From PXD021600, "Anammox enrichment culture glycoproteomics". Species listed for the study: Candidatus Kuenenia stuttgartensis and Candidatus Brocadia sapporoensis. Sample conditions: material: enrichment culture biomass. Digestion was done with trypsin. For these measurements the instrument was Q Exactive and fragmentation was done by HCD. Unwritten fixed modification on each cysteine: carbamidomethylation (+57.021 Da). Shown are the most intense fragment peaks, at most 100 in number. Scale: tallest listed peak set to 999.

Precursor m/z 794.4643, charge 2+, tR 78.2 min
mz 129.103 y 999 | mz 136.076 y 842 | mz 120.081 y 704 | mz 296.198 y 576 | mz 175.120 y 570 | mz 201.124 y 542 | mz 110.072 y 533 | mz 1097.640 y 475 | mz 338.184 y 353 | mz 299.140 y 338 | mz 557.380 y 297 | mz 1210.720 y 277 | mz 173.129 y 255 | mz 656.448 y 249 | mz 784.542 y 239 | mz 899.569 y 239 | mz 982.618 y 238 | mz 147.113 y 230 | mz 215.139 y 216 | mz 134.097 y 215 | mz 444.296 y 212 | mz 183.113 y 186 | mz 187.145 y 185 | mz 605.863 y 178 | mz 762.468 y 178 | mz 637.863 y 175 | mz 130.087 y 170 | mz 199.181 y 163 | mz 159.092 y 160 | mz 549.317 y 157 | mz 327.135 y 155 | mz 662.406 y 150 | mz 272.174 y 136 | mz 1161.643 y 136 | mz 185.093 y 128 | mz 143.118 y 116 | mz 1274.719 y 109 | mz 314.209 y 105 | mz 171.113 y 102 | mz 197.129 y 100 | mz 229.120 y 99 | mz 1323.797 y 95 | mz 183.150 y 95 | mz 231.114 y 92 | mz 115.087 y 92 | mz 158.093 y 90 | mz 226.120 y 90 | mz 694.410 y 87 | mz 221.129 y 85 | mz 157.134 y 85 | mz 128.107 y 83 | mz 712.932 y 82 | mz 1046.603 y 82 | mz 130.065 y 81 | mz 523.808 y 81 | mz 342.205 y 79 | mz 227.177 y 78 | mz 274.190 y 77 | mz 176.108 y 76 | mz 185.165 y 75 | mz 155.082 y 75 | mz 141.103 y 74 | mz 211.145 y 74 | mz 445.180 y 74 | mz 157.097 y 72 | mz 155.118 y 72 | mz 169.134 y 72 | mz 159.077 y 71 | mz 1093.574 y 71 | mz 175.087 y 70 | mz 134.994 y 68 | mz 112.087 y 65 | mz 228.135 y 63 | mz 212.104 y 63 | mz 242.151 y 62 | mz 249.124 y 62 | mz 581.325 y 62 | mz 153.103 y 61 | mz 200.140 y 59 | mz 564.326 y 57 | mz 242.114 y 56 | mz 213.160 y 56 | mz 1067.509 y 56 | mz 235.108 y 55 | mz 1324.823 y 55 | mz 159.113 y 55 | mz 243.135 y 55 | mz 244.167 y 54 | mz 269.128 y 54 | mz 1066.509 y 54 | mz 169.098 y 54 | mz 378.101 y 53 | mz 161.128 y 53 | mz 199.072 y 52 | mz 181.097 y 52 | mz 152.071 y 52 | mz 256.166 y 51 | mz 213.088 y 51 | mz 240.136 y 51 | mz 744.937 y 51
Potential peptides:
1. VTILDM[+15.9949]DKVLGLVR - firm
PTMs: oxidation on M6 | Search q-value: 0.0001
Peak identities:
Imm-R-NH3 112.087
y1-NH3 158.093
a2 173.129
y1 175.120
b2-H2O 183.113
b2 201.124
y2 274.190
b3-H2O 296.198
b3 314.209
ILD internal 342.205
DM[+15.9949]D internal 378.101
y4 444.296
y9++ 523.808
y5 557.380
y10++ 581.325
y11-CH4SO++ 605.863
y11++ 637.863
y6 656.448
y12-CH4SO++ 662.406
y12++ 694.410
y13-CH4SO++ 712.932
y13++ 744.937
precursor-CH4SO++ 762.468
y7 784.542
y8 899.569
y9 1046.603
y10-CH4SO 1097.640
y10 1161.643
y11-CH4SO 1210.720
y11 1274.719
y12-CH4SO 1323.797